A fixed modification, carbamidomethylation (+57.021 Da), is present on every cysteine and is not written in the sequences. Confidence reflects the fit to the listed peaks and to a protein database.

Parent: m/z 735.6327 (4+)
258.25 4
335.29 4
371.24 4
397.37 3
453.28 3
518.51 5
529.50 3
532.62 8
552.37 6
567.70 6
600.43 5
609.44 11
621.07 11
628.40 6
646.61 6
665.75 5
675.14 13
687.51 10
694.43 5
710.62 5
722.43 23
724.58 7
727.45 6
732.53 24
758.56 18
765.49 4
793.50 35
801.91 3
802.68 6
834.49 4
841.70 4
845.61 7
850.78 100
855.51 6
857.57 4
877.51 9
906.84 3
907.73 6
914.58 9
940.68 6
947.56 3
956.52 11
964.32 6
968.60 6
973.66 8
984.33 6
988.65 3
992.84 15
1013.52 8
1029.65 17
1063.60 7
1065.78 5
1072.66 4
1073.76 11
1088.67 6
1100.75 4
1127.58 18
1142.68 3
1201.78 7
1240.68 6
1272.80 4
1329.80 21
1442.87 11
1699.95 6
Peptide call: DHAEVGLAYGNLPCIGAEVQLPFGGVKK 0.99
Modifications: only the fixed ones
Chemical formula: C132H207N35O39S
Calculated mass: 2938.5011 Da
Error: +0.2 ppm
Backbone bonds with an ion: 17 of 27
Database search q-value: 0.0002
Labelled peaks:
mz,ion
850.78,y16 2+
793.50,b8
732.53,y7
722.43,b7
1329.80,y13
1127.58,b11
992.84,y19 2+
609.44,b6
956.52,b9
621.07,b12 2+
1442.87,y14
973.66,y9
1013.52,b10
1201.78,y11
845.61,y8
964.32,y18 2+
1240.68,b12
1699.95,y16
552.37,b5
694.43,a7
1272.80,y12
834.49,b16 2+
1100.75,y21-H2O 2+
258.25,y2-NH3
1072.66,y10
765.49,a8
841.70,y16-H2O 2+
453.28,b4
397.37,b8 2+

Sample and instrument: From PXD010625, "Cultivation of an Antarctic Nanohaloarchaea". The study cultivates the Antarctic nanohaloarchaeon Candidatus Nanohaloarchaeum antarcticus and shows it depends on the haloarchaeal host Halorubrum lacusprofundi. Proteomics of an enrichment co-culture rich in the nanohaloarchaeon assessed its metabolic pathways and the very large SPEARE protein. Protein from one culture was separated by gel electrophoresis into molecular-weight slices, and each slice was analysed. Conditions of this sample: run type: fraction series; organism: Candidatus Nanohaloarchaeum antarcticus with Halorubrum lacusprofundi (enrichment co-culture); material: cells (whole cell protein extract); extract: SDS-PAGE gel slice, in-gel trypsin digest; fraction: gel slice 52-95 kDa. Proteins were digested with trypsin. The spectra were recorded on Orbitrap Fusion Lumos. Fragment m/z values are accurate only to about 0.5.